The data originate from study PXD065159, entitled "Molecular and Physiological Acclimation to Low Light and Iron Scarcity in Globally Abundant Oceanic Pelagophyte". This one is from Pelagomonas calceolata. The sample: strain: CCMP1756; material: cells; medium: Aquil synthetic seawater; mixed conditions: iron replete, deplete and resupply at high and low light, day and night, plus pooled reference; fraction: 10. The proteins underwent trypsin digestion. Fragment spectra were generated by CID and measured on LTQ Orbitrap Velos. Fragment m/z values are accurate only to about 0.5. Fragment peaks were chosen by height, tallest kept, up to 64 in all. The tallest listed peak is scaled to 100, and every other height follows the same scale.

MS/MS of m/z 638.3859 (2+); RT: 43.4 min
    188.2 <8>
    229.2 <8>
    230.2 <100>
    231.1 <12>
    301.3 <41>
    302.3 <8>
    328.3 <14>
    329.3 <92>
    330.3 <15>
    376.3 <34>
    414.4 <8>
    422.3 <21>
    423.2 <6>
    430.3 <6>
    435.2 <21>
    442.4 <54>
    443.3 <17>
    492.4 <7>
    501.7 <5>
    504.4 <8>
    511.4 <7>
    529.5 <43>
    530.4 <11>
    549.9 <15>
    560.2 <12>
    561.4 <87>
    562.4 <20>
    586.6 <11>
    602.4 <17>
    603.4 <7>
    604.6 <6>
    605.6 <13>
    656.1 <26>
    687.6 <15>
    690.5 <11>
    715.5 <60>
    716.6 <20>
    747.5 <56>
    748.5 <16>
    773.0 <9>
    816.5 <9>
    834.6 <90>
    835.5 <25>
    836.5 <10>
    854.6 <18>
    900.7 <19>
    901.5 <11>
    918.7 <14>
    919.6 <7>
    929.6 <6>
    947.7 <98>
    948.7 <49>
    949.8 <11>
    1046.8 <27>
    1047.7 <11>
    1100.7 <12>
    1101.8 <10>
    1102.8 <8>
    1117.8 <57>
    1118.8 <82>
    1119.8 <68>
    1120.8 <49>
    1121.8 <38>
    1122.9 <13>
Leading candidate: (+229.16)-VLSGEGQK(+229.16) (confidence 99%)
Modified residues: a TMT 6/10/11-plex tag on the N-terminus and a TMT 6/10/11-plex tag on K8 | Theoretical neutral mass: 1274.7600 Da | Bonds covered: 7 of 7 | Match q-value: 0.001
Interpreted peaks:
m/z 947.7: y7
m/z 329.3: b1
m/z 834.6: y6
m/z 561.4: y3
m/z 715.5: b5
m/z 747.5: y5
m/z 442.4: b2
m/z 948.7: y7 13C
m/z 529.5: b3
m/z 301.3: a1
m/z 376.3: y1
m/z 835.5: y6 13C
m/z 562.4: y3 13C
m/z 716.6: b5 13C
m/z 900.7: b7
m/z 443.3: b2 13C
m/z 748.5: y5 13C
m/z 687.6: a5
m/z 901.5: b7 13C
m/z 690.5: y4
m/z 530.4: b3 13C
m/z 586.6: b4
m/z 816.5: y6-18
m/z 504.4: y2
m/z 414.4: a2
m/z 511.4: b3-18
m/z 929.6: y7-18